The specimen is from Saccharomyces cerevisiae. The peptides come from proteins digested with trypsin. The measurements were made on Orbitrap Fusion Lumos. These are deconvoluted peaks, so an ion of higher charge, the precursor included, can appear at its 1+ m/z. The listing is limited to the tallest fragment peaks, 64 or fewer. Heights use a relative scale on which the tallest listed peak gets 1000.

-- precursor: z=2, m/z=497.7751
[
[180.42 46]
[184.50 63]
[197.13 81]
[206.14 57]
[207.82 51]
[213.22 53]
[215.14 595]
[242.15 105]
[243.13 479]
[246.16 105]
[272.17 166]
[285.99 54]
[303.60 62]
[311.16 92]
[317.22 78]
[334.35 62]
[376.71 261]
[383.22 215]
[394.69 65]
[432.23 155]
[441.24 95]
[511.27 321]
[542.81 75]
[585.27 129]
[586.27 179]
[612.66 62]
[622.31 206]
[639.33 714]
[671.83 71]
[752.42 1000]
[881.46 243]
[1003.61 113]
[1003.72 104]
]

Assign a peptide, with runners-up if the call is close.
LEIQQHAR
How sure: near certain, 99%

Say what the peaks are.
m/z 215.14: a2+
m/z 242.15: internal-IQ
m/z 243.13: b2+
m/z 246.16: y2+
m/z 376.71: y6++
m/z 383.22: y3+
m/z 432.23: y7-H2O++
m/z 441.24: y7++
m/z 511.27: y4+
m/z 622.31: y5-NH3+
m/z 639.33: y5+
m/z 752.42: y6+
m/z 881.46: y7+